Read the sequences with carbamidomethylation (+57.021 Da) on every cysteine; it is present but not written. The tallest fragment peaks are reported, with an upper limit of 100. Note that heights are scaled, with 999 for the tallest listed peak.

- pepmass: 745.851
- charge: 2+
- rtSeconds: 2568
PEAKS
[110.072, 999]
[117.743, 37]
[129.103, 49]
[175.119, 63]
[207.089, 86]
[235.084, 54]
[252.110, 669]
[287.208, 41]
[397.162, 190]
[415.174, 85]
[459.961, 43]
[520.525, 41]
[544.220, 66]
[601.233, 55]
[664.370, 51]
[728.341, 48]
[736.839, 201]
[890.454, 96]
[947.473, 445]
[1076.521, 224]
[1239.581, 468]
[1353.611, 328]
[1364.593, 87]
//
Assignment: HNYEGPETSTSLR
Posterior probability: 0.99
Share of listed intensity explained: 90%
Bond coverage: 7 of 12
Matched peaks: 110.072 -> immonium H; 252.110 -> b2; 1239.581 -> y11; 947.473 -> y9; 1353.611 -> y12; 1076.521 -> y10; 736.839 -> precursor-H2O++; 397.162 -> b3-H2O; 890.454 -> y8; 415.174 -> b3; 544.220 -> b4; 175.119 -> y1; 601.233 -> b5; 235.084 -> b2-NH3; 664.370 -> y6

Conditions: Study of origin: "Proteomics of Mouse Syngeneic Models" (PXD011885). The sample is from Mus musculus. Conditions of this sample: strain: A20; tumor type: B cell lymphoma; extract: membrane-enriched fraction. Peptides were generated by digestion with trypsin. The mass spectrometer used was Q Exactive, with HCD as the fragmentation method.